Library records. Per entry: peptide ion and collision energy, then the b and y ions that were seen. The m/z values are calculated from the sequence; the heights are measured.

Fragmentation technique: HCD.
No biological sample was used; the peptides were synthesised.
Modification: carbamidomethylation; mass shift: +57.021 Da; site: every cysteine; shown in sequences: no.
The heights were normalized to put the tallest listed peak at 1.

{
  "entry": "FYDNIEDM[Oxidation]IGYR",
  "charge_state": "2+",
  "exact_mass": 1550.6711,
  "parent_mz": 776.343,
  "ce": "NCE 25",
  "ions": [[175.119, 0.100, "y1"], [311.139, 0.270, "b2"], [338.182, 0.110, "y2"], [395.204, 0.320, "y3"], [426.166, 0.280, "b3"], [508.288, 0.090, "y4"], [540.209, 0.120, "b4"], [653.293, 0.130, "b5"], [655.323, 0.100, "y5"], [702.809, 0.070, "y11 2+"], [770.350, 0.370, "y6"], [899.393, 1.000, "y7"], [1012.477, 0.220, "y8"], [1126.520, 0.220, "y9"], [1241.547, 0.580, "y10"], [1404.610, 0.070, "y11"]]
}

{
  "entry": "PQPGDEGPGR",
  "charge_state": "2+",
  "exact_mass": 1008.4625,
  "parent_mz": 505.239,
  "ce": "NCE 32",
  "ions": [[226.119, 0.470, "b2"], [329.193, 0.010, "y3"], [386.215, 0.090, "y4"], [392.683, 0.130, "y8 2+"], [515.257, 0.110, "y5"], [630.284, 0.020, "y6"], [687.306, 0.040, "y7"], [784.358, 1.000, "y8"]]
}

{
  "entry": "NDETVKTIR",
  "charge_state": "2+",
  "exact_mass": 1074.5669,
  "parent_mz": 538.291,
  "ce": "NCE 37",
  "ions": [[175.119, 0.520, "y1"], [230.077, 0.700, "b2"], [259.176, 0.060, "y4 2+"], [288.203, 0.150, "y2"], [308.711, 0.060, "y5 2+"], [359.120, 0.280, "b3"], [359.235, 0.180, "y6 2+"], [389.251, 0.710, "y3"], [423.756, 0.170, "y7 2+"], [460.167, 0.090, "b4"], [481.269, 0.250, "y8 2+"], [517.346, 1.000, "y4"], [616.414, 0.710, "y5"], [717.462, 0.890, "y6"], [846.504, 0.480, "y7"], [961.531, 0.170, "y8"]]
}

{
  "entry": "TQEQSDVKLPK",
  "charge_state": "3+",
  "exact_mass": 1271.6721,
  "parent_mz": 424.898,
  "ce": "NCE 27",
  "ions": [[147.113, 0.205, "y1"], [230.114, 0.705, "b2"], [243.176, 0.051, "y4 2+"], [244.166, 0.885, "y2"], [292.710, 1.000, "y5 2+"], [350.224, 0.051, "y6 2+"], [357.250, 0.385, "y3"], [359.156, 0.103, "b3"], [393.740, 0.205, "y7 2+"], [457.769, 0.141, "y8 2+"], [485.345, 0.333, "y4"], [487.215, 0.051, "b4"], [522.290, 0.692, "y9 2+"], [584.413, 0.205, "y5"], [586.320, 0.205, "y10 2+"], [689.274, 0.064, "b6"], [699.440, 0.128, "y6"], [786.472, 0.461, "y7"], [914.531, 0.038, "y8"]]
}

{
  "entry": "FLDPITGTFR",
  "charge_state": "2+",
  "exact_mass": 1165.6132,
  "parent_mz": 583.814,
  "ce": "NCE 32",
  "ions": [[175.119, 0.020, "y1"], [261.160, 0.210, "b2"], [322.187, 0.010, "y2"], [376.187, 0.170, "b3"], [396.224, 0.220, "y7 2+"], [423.235, 0.010, "y3"], [453.738, 0.040, "y8 2+"], [480.257, 0.110, "y4"], [581.304, 0.330, "y5"], [694.388, 0.110, "y6"], [791.441, 1.000, "y7"], [906.468, 0.530, "y8"], [1019.552, 0.040, "y9"]]
}

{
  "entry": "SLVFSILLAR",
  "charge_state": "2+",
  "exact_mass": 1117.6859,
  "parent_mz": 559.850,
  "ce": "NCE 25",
  "ions": [[175.119, 0.070, "y1"], [201.123, 0.670, "b2"], [246.156, 0.110, "y2"], [300.192, 0.370, "b3"], [359.240, 0.100, "y3"], [410.258, 0.020, "y7 2+"], [447.260, 0.030, "b4"], [459.792, 0.130, "y8 2+"], [472.324, 0.210, "y4"], [585.408, 0.140, "y5"], [672.440, 0.520, "y6"], [819.509, 1.000, "y7"], [918.577, 0.500, "y8"]]
}

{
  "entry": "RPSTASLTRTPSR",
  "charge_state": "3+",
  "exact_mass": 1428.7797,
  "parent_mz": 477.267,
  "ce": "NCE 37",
  "ions": [[175.119, 0.619, "y1"], [262.151, 0.048, "y2"], [300.659, 0.048, "b6 2+"], [359.204, 0.405, "y3"], [442.241, 0.143, "b4"], [460.251, 0.238, "y4"], [485.775, 0.143, "b9 2+"], [494.780, 0.071, "y9 2+"], [513.278, 0.286, "b5"], [536.299, 0.119, "b10 2+"], [545.304, 0.095, "y10 2+"], [588.820, 0.238, "y11 2+"], [600.310, 0.428, "b6"], [616.353, 0.048, "y5"], [628.341, 0.238, "b12 2+"], [637.347, 1.000, "y12 2+"], [713.394, 0.119, "b7"], [814.442, 0.071, "b8"]]
}

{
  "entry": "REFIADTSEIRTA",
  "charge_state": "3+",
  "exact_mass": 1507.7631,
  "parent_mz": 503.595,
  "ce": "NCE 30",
  "ions": [[191.103, 0.056, "y2"], [273.655, 0.033, "b4 2+"], [286.151, 0.078, "b2"], [309.174, 0.033, "b5 2+"], [338.685, 0.056, "y6 2+"], [347.204, 0.289, "y3"], [389.209, 0.044, "y7 2+"], [433.219, 0.633, "b3"], [460.288, 1.000, "y4"], [546.303, 0.967, "b4"], [589.330, 0.978, "y5"], [617.341, 0.733, "b5"], [676.362, 0.889, "y6"], [732.367, 0.833, "b6"], [777.410, 0.289, "y7"], [833.415, 0.144, "b7"], [892.437, 0.178, "y8"], [920.447, 0.044, "b8"], [963.474, 0.056, "y9"], [1049.490, 0.033, "b9"]]
}

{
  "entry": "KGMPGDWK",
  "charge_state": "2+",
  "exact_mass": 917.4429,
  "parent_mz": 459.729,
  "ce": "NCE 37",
  "ions": [[147.113, 0.370, "y1"], [186.124, 0.080, "b2"], [301.650, 0.030, "y5 2+"], [317.164, 0.270, "b3"], [333.192, 0.930, "y2"], [414.217, 0.010, "b4"], [448.219, 0.080, "y3"], [471.238, 0.030, "b5"], [505.241, 0.120, "y4"], [586.265, 0.310, "b6"], [602.293, 1.000, "y5"], [733.334, 0.080, "y6"], [772.345, 0.030, "b7"], [790.355, 0.200, "y7"]]
}

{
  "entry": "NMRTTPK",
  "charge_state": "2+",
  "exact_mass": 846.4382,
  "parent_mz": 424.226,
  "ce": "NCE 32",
  "ions": [[147.113, 0.250, "y1"], [244.166, 0.690, "y2"], [246.091, 0.030, "b2"], [302.647, 0.030, "b5 2+"], [503.239, 0.090, "b4"], [602.362, 0.110, "y5"], [604.287, 1.000, "b5"], [733.403, 0.060, "y6"]]
}

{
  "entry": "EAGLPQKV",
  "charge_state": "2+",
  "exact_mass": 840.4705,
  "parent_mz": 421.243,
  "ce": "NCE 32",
  "ions": [[118.086, 0.060, "y1"], [201.087, 0.060, "b2"], [236.150, 0.190, "y4 2+"], [246.181, 0.560, "y2"], [258.108, 0.110, "b3"], [371.193, 0.020, "b4"], [374.240, 0.070, "y3"], [471.293, 1.000, "y4"], [584.377, 0.020, "y5"], [641.398, 0.080, "y6"], [712.435, 0.020, "y7"]]
}

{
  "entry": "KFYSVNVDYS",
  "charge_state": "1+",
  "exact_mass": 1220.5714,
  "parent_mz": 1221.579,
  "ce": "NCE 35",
  "ions": [[269.113, 0.100, "y2"], [276.171, 0.210, "b2"], [439.234, 0.610, "b3"], [526.266, 0.390, "b4"], [625.334, 1.000, "b5"], [739.377, 0.470, "b6"], [838.446, 0.490, "b7"], [953.473, 0.510, "b8"], [1116.536, 0.100, "b9"]]
}